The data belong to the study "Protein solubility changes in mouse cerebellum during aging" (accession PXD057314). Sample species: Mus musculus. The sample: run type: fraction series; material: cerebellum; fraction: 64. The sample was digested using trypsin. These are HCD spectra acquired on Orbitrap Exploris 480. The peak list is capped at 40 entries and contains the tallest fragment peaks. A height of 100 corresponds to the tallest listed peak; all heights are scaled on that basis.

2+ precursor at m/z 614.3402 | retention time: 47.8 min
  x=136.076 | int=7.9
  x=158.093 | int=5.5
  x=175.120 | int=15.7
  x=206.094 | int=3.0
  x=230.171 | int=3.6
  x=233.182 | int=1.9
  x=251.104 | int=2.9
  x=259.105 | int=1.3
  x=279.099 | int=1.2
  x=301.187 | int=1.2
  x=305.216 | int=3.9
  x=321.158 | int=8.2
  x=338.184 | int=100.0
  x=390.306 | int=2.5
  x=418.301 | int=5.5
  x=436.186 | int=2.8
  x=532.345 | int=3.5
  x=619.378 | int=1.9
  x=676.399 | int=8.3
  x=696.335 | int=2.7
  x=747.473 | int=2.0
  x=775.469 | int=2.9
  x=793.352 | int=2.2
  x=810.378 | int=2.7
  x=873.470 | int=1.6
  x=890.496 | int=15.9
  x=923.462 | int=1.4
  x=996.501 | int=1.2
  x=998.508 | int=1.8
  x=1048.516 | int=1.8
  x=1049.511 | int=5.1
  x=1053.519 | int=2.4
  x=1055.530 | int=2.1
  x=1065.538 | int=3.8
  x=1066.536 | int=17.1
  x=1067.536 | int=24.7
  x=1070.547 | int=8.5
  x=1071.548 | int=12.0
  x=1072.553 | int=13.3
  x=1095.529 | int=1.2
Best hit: [TMTpro]-LNSGVDYR [0.99]
Mods: a TMTpro tag on the N-terminus | Calculated monoisotopic mass: 1226.6580 Da | Mass error: +6.4 ppm | Bonds covered: 7 of 7 | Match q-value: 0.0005 | Source protein: U6 snRNA-associated Sm-like protein LSm6 (Lsm6, P62313) | Protein's organism: Mus musculus | Neutral mass: 1226.666 Da
Identified fragments:
mz,ion
338.184,y2
890.496,b6
175.120,y1
676.399,b4
321.158,y2-NH3
136.076,imm Y
418.301,b1
158.093,y1-NH3
305.216,whole tag
532.345,b2
251.104,internal DY-CO
775.469,b5
436.186,y3-NH3
696.335,y6
810.378,y7
390.306,a1
793.352,y7-NH3
747.473,a5
619.378,b3
873.470,b6-NH3
259.105,internal NSG
279.099,internal DY